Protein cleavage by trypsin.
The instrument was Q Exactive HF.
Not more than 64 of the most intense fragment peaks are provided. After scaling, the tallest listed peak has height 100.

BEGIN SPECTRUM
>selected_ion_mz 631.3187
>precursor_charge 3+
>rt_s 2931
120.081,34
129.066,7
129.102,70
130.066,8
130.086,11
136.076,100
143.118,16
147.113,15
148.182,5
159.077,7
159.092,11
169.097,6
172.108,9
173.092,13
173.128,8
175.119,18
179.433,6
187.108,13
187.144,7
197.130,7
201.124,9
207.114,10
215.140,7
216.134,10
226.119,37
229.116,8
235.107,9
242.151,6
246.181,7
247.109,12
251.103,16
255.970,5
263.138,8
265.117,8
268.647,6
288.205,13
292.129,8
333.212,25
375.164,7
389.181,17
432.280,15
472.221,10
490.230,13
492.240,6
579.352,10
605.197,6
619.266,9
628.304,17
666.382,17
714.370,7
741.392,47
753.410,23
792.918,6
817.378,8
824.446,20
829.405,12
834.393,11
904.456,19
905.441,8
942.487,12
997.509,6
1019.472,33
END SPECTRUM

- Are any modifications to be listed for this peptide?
  Nope.

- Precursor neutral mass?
  1890.934 Da, which is the difference m/z − 1.00728 multiplied by 3.

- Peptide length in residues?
  Residues: 17.

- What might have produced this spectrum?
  {"SKPQYTEYAASSFVSVK": "high"}

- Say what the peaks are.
  * 120.081 = Imm-F
* 129.102 = y1-H2O
* 130.086 = y1-NH3
* 136.076 = Imm-Y
* 147.113 = y1
* 216.134 = b2
* 246.181 = y2
* 333.212 = y3
* 389.181 = PQY internal
* 432.280 = y4
* 490.230 = b8-H2O(2+)
* 579.352 = y5
* 666.382 = y6
* 753.410 = y7
* 817.378 = b7-NH3
* 824.446 = y8
* 834.393 = b7